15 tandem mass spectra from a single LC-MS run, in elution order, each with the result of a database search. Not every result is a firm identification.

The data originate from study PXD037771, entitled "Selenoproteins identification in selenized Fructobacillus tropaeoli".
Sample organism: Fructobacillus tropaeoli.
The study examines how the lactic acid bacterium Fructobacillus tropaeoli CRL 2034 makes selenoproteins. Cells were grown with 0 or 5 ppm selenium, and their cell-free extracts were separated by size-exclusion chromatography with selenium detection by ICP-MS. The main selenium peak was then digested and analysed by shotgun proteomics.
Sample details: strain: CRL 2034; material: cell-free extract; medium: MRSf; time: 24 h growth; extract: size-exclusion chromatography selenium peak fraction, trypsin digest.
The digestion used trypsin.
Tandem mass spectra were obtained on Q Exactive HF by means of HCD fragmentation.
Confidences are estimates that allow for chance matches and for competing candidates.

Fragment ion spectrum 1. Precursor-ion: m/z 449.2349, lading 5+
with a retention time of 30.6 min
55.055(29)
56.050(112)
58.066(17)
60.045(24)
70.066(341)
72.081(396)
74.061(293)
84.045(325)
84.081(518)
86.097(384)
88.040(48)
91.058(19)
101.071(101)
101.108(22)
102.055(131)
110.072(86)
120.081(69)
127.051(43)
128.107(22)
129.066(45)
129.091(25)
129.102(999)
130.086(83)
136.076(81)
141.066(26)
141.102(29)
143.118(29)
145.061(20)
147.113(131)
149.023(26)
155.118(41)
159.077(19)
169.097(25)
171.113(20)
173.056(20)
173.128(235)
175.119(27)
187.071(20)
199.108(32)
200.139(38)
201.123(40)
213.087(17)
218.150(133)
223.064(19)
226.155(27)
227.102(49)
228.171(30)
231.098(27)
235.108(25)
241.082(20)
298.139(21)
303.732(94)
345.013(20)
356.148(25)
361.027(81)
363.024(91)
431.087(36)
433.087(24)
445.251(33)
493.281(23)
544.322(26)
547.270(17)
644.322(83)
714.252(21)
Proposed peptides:
- TVKPEEEAKTEEVKPAEEAK (prob. 0.80)
- other (prob. 0.20)
Measured neutral mass: 2241.138 Da
Annotation: 70.066 -> immonium P; 72.081 -> immonium V; 74.061 -> y1^2+; 84.045 -> immonium E-18; 84.081 -> immonium K-17; 101.108 -> immonium K; 102.055 -> immonium E; 129.102 -> y1-18; 130.086 -> y1-17; 147.113 -> y1; 173.128 -> a2; 200.139 -> y2-18; 201.123 -> b2; 218.150 -> y2; 298.139 -> internal PAE; 356.148 -> internal PEE; 547.270 -> y5; 644.322 -> y6

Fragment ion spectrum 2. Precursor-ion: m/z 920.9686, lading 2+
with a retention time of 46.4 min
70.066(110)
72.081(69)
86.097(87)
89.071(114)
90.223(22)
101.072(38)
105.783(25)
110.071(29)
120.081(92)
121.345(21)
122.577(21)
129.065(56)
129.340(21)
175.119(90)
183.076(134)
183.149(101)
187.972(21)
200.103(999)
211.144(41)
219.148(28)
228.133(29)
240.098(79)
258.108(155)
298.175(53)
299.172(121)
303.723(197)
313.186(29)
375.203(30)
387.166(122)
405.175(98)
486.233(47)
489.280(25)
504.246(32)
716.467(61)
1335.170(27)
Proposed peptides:
- EQFVQLAADVNHSVQR (prob. 0.90)
Cleavages seen: 5 of 15
Measured neutral mass: 1839.923 Da
Annotation: 72.081 -> immonium V; 86.097 -> immonium L/I; 101.072 -> immonium Q; 110.071 -> immonium H; 120.081 -> immonium F; 175.119 -> y1; 240.098 -> b2-18; 258.108 -> b2; 313.186 -> internal QLA; 375.203 -> internal QFV; 387.166 -> b3-18; 405.175 -> b3; 486.233 -> b4-18; 489.280 -> y4; 504.246 -> b4

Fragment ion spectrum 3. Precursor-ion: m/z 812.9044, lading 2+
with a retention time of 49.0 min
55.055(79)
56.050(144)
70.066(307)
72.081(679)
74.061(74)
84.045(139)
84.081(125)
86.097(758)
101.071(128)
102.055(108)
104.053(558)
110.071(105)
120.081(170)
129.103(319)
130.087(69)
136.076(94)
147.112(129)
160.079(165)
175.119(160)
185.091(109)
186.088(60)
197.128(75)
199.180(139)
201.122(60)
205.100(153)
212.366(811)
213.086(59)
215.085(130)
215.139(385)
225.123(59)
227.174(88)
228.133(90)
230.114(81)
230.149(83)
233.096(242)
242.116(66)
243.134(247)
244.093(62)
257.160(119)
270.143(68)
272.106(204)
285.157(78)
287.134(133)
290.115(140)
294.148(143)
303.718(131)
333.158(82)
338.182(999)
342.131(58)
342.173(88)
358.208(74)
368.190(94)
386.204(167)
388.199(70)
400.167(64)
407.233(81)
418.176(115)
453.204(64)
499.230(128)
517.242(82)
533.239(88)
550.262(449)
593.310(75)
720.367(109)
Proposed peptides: no confident match
Measured neutral mass: 1623.794 Da

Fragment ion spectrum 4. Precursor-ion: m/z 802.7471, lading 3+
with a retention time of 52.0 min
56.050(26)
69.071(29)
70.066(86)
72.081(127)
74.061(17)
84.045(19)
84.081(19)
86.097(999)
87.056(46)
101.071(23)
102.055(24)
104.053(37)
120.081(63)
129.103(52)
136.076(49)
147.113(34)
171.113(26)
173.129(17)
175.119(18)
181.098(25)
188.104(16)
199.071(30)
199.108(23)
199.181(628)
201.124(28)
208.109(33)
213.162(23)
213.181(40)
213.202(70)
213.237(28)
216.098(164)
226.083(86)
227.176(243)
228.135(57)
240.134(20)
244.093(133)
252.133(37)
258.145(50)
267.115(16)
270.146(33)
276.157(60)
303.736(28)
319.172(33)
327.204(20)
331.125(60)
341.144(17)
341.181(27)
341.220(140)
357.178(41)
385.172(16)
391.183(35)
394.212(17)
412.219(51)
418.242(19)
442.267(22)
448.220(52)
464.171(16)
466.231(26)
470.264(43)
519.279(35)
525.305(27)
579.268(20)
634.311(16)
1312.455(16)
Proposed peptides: no peptide assigned
Measured neutral mass: 2405.219 Da

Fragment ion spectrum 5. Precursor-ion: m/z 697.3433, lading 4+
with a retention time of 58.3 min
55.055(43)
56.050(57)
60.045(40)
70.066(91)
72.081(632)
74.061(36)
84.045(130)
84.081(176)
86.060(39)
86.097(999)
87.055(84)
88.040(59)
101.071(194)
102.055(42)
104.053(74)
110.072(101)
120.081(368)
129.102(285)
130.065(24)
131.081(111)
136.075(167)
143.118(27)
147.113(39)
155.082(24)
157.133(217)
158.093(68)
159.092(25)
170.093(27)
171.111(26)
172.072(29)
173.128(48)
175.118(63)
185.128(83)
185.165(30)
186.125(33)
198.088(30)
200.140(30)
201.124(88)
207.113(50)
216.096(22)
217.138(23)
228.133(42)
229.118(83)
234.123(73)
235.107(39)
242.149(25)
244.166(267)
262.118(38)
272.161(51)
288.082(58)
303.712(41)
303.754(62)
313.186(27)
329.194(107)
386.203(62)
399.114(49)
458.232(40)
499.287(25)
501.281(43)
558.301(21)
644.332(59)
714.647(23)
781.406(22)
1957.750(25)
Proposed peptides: not identified
Measured neutral mass: 2785.344 Da

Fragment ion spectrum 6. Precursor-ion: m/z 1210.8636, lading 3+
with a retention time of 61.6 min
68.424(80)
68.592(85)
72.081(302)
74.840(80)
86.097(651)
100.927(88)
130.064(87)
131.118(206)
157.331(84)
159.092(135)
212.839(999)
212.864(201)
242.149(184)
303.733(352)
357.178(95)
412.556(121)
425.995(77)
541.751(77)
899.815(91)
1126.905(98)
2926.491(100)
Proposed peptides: unidentified
Measured neutral mass: 3629.569 Da

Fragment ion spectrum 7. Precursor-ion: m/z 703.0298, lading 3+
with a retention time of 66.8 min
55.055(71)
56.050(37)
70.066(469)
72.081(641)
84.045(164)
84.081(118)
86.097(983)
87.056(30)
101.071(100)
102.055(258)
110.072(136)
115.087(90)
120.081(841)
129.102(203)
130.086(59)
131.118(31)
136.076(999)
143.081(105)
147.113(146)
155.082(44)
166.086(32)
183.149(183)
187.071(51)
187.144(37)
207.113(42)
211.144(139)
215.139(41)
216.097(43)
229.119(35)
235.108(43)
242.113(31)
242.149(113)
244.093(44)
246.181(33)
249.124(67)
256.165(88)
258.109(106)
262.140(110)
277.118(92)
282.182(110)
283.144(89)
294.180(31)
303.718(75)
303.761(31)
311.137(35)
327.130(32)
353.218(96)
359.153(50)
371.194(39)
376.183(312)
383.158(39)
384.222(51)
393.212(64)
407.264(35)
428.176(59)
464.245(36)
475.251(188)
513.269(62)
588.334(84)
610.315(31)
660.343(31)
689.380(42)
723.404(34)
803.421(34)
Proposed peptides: none found
Measured neutral mass: 2106.068 Da

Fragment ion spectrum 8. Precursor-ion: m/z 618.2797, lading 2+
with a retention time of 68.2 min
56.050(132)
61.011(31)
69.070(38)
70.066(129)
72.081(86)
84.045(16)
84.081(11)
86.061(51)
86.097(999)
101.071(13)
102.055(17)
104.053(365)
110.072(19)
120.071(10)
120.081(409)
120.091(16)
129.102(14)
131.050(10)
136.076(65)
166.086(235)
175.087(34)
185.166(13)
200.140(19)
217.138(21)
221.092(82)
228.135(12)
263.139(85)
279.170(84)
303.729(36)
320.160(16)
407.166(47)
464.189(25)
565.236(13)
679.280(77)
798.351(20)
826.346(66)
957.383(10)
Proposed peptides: unknown
Measured neutral mass: 1234.545 Da

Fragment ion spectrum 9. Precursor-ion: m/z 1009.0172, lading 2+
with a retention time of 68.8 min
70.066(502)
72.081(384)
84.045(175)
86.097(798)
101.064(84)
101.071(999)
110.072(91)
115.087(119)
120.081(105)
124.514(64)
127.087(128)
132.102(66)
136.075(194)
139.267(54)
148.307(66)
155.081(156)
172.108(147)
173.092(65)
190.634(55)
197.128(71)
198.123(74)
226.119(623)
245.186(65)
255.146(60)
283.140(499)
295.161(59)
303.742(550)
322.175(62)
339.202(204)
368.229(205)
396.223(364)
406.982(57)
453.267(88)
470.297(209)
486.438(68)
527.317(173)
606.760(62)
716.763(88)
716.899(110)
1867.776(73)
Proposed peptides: no reliable match
Measured neutral mass: 2016.020 Da

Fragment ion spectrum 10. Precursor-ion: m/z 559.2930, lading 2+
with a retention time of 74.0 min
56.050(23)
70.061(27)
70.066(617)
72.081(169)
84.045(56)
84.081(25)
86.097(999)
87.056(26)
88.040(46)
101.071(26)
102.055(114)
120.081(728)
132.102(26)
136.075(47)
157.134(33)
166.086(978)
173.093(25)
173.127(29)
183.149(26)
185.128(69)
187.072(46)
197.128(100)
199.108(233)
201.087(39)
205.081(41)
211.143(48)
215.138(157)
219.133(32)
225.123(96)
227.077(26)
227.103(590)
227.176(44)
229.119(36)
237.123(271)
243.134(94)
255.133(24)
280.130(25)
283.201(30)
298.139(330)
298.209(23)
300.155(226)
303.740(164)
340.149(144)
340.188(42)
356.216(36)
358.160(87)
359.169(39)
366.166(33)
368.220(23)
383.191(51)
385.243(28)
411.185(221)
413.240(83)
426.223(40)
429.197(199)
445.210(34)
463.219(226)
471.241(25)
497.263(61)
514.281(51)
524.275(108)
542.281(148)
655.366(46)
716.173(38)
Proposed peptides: unidentified
Measured neutral mass: 1116.571 Da

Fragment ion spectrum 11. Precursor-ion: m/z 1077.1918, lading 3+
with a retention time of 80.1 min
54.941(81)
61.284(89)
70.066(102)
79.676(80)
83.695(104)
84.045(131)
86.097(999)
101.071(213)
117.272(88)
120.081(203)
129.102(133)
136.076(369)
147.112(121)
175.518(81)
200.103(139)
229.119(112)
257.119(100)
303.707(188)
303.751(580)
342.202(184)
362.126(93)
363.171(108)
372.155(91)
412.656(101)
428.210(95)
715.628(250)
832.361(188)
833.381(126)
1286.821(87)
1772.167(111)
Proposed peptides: unassigned
Measured neutral mass: 3228.554 Da

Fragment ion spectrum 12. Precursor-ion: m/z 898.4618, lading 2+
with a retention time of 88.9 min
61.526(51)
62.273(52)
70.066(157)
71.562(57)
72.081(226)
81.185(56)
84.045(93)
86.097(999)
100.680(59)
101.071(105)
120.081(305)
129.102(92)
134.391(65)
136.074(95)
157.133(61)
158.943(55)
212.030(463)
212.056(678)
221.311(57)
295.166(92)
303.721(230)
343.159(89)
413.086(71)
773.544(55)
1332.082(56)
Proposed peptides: unknown
Measured neutral mass: 1794.909 Da

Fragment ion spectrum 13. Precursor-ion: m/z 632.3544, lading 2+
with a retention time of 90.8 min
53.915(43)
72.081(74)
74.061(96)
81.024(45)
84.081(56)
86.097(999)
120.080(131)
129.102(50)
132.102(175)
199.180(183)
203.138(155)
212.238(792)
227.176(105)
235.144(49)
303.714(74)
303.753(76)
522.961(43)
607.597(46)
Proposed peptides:
- LLMDIFNTLAL (prob. 0.70)
- other (prob. 0.30)
Measured neutral mass: 1262.694 Da
Annotation: 74.061 -> immonium T; 86.097 -> immonium L/I; 120.080 -> immonium F; 132.102 -> y1; 199.180 -> a2; 203.138 -> y2; 227.176 -> b2

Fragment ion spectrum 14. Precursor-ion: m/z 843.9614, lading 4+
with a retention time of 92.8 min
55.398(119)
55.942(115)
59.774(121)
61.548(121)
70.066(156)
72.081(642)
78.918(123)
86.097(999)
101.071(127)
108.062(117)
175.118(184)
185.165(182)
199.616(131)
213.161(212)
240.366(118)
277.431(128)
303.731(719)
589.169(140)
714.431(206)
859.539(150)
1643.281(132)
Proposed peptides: unassigned
Measured neutral mass: 3371.816 Da

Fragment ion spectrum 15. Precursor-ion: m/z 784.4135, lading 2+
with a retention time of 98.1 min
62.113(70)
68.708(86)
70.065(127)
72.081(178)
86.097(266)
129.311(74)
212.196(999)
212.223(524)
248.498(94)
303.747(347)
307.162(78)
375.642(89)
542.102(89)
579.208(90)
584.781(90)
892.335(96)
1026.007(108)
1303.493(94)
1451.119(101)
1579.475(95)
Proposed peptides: unassigned
Measured neutral mass: 1566.812 Da